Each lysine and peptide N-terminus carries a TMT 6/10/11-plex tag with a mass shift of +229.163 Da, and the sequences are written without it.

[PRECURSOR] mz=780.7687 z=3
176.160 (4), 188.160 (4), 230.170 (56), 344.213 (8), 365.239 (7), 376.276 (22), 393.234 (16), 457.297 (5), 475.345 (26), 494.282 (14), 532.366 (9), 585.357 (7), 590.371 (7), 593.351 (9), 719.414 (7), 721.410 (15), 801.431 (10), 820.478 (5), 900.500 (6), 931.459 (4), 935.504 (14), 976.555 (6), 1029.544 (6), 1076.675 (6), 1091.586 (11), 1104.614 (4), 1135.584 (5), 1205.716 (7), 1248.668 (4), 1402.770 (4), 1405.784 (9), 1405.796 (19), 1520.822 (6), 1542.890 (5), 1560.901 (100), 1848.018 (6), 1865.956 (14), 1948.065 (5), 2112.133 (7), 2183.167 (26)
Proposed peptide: YTVQVDAEEKEDVK
P(correct): 99%
Mods: only the fixed ones; Elemental formula: C95[13C]12H173N20[15N]3O34; Theoretical neutral mass: 2339.2829 Da; Cleavages seen: 12 of 13; Precursor neutral mass: 2339.284 Da; Order not shown by the fragments: A7-E8
Interpreted peaks: 230.170 -> cleaved tag | 365.239 -> a1 | 376.276 -> y1 | 393.234 -> b1 | 475.345 -> y2 | 494.282 -> b2 | 590.371 -> y3 | 593.351 -> b3 | 719.414 -> y4 | 721.410 -> b4 | 820.478 -> b5 | 935.504 -> b6 | 1076.675 -> y5 | 1135.584 -> b8 | 1205.716 -> y6 | 1405.796 -> y8 | 1520.822 -> y9 | 1865.956 -> b12 | 1948.065 -> y13

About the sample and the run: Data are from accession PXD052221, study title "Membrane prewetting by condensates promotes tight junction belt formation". Sampled organism(s): Canis lupus familiaris. The sample: strain: MDCK-II. Proteolytic enzyme: trypsin. What were the spectra measured on? Orbitrap Fusion Lumos.